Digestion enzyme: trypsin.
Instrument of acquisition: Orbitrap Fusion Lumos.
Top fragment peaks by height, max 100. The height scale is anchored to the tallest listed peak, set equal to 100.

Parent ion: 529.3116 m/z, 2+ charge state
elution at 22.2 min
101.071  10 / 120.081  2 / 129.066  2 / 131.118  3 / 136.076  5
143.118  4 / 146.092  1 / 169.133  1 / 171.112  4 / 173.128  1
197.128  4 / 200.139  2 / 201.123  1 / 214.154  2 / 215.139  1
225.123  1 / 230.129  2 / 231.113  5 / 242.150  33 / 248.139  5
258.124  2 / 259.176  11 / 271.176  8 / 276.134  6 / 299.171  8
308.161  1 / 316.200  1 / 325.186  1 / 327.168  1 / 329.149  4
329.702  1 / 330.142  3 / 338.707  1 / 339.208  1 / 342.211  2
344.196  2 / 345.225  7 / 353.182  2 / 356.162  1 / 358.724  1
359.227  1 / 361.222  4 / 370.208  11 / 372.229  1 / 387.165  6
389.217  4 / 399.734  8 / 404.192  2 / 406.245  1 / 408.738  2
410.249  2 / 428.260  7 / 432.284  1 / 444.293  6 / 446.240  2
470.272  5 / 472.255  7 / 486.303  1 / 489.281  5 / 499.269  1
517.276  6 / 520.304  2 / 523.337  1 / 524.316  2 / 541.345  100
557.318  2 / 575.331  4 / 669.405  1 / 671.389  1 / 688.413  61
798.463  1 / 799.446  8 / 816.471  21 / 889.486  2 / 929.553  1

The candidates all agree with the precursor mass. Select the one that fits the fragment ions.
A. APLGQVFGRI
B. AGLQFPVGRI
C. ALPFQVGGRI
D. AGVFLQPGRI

Option B.

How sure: 0.99
Fragment ions: 101.071 [a2], 120.081 [immonium F], 129.066 [b2], 143.118 [GL-CO internal], 169.133 [PV-CO internal], 171.112 [GL internal], 197.128 [PV internal], 214.154 [a3], 242.150 [b3], 248.139 [QF-CO internal], 271.176 [y5^2], 276.134 [QF internal], 299.171 [GLQ internal], 342.211 [a4], 344.196 [FPV internal], 345.225 [y3], 353.182 [b4-NH3], 370.208 [b4], 389.217 [LQF internal], 408.738 [y7^2], 410.249 [PVGR internal], 444.293 [y4], 446.240 [GLQF internal], 472.255 [QFPV internal], 489.281 [a5], 499.269 [b5-H2O], 517.276 [b5], 520.304 [parent-H2O^2], 524.316 [y5-NH3], 541.345 [y5], 671.389 [y6-NH3], 688.413 [y6], 799.446 [y7-NH3], 816.471 [y7], 929.553 [y8]